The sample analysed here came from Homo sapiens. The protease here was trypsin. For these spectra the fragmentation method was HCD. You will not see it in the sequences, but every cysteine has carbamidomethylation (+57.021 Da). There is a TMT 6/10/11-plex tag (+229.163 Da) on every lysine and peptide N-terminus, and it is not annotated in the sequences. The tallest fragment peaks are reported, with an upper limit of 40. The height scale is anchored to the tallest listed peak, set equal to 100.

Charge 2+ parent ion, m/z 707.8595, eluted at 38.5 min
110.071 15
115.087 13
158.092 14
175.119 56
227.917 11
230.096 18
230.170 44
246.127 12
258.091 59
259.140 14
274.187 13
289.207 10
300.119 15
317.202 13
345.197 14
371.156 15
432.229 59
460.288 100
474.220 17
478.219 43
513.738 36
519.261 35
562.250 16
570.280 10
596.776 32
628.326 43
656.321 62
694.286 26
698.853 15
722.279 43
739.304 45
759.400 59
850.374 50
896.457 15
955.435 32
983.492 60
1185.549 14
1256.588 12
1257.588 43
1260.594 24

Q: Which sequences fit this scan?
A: SDSHPSDALTR
Estimated probability: 99%
Other contenders: -

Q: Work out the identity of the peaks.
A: 110.071 [imm(H)] | 158.092 [y1-NH3] | 175.119 [y1] | 230.170 [intact tag] | 259.140 [y2-NH3] | 289.207 [a1] | 300.119 [PSD internal] | 317.202 [b1] | 371.156 [PSDA internal] | 432.229 [b2] | 460.288 [y4] | 478.219 [b7²⁺] | 513.738 [b8²⁺] | 519.261 [b3] | 570.280 [b9²⁺] | 628.326 [a4] | 656.321 [b4] | 698.853 [precursor-H2O²⁺] | 759.400 [y7] | 896.457 [y8] | 955.435 [b7] | 983.492 [y9]